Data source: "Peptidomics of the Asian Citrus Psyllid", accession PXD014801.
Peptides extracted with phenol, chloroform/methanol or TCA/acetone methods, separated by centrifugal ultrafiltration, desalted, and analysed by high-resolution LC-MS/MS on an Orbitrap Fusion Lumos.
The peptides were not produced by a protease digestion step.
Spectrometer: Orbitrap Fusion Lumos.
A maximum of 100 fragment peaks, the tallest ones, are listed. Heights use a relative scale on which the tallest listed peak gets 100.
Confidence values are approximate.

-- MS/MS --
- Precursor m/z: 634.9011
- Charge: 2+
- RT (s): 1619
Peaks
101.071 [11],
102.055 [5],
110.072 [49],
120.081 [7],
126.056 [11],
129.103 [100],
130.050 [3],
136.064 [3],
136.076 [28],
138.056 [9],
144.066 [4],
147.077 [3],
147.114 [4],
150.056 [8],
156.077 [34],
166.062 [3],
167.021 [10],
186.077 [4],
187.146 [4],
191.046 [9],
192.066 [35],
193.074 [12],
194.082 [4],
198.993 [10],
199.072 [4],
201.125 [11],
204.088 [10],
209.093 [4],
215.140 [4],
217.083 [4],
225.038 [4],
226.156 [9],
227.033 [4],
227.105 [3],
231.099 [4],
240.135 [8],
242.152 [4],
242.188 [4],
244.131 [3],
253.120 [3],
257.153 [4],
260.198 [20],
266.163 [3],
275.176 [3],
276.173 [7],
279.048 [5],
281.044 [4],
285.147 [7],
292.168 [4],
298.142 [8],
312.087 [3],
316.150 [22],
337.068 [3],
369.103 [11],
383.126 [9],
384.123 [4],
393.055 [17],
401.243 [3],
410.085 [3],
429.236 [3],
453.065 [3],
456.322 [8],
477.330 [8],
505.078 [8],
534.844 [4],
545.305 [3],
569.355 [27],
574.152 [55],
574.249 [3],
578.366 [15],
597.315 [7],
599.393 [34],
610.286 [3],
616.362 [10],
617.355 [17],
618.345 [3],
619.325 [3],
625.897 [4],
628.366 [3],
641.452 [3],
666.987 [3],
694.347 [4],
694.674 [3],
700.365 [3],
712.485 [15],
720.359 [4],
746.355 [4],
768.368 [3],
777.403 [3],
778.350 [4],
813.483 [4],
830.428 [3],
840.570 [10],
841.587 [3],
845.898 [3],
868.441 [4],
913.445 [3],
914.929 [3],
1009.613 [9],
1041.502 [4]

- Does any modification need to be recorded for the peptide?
  None.

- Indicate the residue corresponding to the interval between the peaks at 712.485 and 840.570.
  Gap: 128.085 | Match: lysine (K) | Residue mass: 128.095

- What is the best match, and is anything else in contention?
  LSDLKAGKPVKI, 0.99

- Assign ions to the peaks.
  m/z 260.198: y(2)
m/z 456.322: y(4)
m/z 712.485: y(7)
m/z 840.570: y(8)
m/z 477.330: y(9) 2+
m/z 534.844: y(10) 2+
m/z 578.366: y(11) 2+
m/z 201.125: b(2)
m/z 316.150: b(3)
m/z 429.236: b(4)
m/z 628.366: b(6)
m/z 813.483: b(8)
m/z 1009.613: b(10)
m/z 569.355: b(11) 2+
m/z 242.188: y(2)-H2O
m/z 298.142: b(3)-H2O
m/z 401.243: a(4)
m/z 625.897: precursor-H2O 2+

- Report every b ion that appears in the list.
  b2, b3, b4, b6, b8, b10 and b11.

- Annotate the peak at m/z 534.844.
  The signal at m/z 534.844 corresponds to y(10) 2+, namely the last 10 residues (DLKAGKPVKI), charge 2+.